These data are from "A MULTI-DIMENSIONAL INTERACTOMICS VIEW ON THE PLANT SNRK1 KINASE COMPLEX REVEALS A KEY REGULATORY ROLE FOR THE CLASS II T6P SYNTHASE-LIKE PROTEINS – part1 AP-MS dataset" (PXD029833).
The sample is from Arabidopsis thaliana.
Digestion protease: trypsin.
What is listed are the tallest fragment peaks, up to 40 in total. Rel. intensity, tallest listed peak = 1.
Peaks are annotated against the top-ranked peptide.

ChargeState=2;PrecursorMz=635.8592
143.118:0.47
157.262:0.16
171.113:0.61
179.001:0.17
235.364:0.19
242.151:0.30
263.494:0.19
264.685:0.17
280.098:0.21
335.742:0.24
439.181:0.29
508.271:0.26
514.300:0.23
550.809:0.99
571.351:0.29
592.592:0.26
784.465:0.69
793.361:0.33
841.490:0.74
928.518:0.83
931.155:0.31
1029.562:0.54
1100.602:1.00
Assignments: {"y7": 784.465, "y8 +G": 841.490, "y9 +S": 928.518, "y10 +T": 1029.562, "y11 +A": 1100.602, "y11++": 550.809, "b2 +AV": 171.113, "b3 +A": 242.151, "a2": 143.118}
Match: AVATSGPSSRPLK
Posterior probability: 90%
Lower-ranked matches: none
Chemical formula: C54H95N17O18; Precursor mass error: -0.2 ppm; Share of listed intensity explained: 65%; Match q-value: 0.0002